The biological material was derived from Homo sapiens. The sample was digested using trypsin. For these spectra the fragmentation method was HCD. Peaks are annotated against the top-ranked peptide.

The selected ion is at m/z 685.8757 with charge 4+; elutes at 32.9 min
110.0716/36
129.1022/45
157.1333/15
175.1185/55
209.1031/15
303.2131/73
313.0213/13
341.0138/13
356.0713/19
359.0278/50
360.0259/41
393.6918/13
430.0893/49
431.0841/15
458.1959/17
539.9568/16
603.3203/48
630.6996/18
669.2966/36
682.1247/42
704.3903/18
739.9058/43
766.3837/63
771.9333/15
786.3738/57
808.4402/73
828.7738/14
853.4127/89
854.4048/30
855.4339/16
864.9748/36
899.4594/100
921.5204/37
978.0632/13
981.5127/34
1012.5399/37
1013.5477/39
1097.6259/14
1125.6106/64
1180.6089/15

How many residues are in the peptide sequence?
Length: 24 residues.

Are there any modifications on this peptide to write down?
Modifications to report: none.

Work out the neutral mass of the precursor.
It comes to 2739.474 Da, via (m/z − 1.00728) × 4.

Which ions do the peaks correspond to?
175.1185 (y1 +R) | 303.2131 (y2 +K) | 603.3203 (y5 +GNE) | 766.3837 (y6 +Y) | 853.4127 (y7 +S) | 981.5127 (y8 +K) | 1180.6089 (y10 +AQ) | 704.3903 (y12++ +KV) | 739.9058 (y13++ +A) | 808.4402 (y14++ +H) | 864.9748 (y15++ +L) | 921.5204 (y16++ +I) | 978.0632 (y17++ +L) | 458.1959 (b4) | 786.3738 (b7 +QTV) | 393.6918 (b7++) | 899.4594 (b8 +L) | 1012.5399 (b9 +I) | 1125.6106 (b10 +L) | 669.2966 (b6-H2O) | 771.9333 (b14-H2O++) | 1097.6259 (a10) | 209.1031 (internal HA) | 110.0716 (H immonium) | 1013.5477 (b9 13C)

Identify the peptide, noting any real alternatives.
ERGDQTVLILHAKVAQKSYGNEKR
Certainty: near certain, 99%

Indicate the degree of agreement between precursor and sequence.
We calculate m/z 685.8768, so the error is -1.6 ppm.

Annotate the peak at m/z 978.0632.
m/z 978.0632: y17++, the last 17 residues (LILHAKVAQKSYGNEKR), charge 2+.

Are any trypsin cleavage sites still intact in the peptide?
The number of missed sites is 4: after R2, K13, K17 and K23.